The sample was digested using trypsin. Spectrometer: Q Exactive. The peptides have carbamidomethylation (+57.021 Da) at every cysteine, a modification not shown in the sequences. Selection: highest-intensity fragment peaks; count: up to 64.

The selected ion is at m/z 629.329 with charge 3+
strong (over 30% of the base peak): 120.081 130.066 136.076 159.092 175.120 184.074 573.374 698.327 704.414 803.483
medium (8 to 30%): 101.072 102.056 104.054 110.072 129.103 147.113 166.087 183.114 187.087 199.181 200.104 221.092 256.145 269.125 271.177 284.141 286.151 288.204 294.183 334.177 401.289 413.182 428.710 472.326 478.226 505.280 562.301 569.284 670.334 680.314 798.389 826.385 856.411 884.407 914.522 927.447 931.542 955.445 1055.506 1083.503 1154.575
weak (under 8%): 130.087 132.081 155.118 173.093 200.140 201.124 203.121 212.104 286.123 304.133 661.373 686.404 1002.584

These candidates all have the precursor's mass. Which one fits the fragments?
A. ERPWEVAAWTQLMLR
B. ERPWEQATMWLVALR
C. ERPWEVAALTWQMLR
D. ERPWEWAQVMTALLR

D fits best.

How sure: 0.99
Interpreted peaks: 704.414 = y6; 159.092 = imm W; 573.374 = y5; 698.327 = b5; 803.483 = y7; 175.120 = y1; 884.407 = b6; 472.326 = y4; 1083.503 = b8; 931.542 = y8; 269.125 = b2-NH3; 101.072 = imm Q; 955.445 = b7; 104.054 = imm M; 927.447 = a7; 286.151 = b2; 200.104 = internal AQ; 670.334 = a5; 914.522 = y8-NH3; 1055.506 = a8; 401.289 = y3; 569.284 = b4; 856.411 = a6; 271.177 = y2-NH3; 102.056 = a1; 478.226 = b7++; 288.204 = y2; 413.182 = internal PWE; 256.145 = internal PW-CO; 284.141 = internal PW; 680.314 = b5-H2O; 304.133 = internal MTA; 173.093 = internal TA; 1002.584 = y9; 686.404 = y6-H2O; 286.123 = internal MTA-H2O